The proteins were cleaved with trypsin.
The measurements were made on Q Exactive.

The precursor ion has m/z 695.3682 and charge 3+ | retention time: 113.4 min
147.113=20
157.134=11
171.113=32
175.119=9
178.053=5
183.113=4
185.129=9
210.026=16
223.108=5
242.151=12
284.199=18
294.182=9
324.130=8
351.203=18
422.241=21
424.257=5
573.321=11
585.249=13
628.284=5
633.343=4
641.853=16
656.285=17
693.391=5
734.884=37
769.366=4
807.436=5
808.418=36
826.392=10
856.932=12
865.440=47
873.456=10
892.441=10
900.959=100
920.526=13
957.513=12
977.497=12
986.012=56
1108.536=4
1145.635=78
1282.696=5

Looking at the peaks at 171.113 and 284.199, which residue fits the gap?
Peak-to-peak difference 113.086; matches leucine or isoleucine (L/I), residue mass 113.084.

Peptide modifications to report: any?
Modifications to report: none.

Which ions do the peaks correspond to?
y17++ 900.959, y11+ 1145.635, y19++ 986.012, y16++ 865.440, y14++ 734.884, y15++ 808.418, b2+ 171.113, y4+ 422.241, y1+ 147.113, y3+ 351.203, b3+ 284.199, y12++ 641.853, y9+ 920.526, y16-NH3++ 856.932, internal-QL 242.151, y19-NH3++ 977.497, internal-IA-CO 157.134, y11++ 573.321, y17-NH3++ 892.441, internal-IA 185.129, y2+ 294.182, internal-GEH 324.130, y8+ 807.436, y12+ 1282.696, y7+ 693.391, y12-NH3++ 633.343

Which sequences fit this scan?
IGIANFGEHPQLNASIAGFK
Chance of being right: 99%
Close rivals: nothing close

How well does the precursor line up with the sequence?
Using the theoretical m/z of 695.3690, one obtains an error of -1.1 ppm.

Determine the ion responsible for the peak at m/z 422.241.
The signal at m/z 422.241 corresponds to y4+, namely the last 4 residues (AGFK), charge 1+.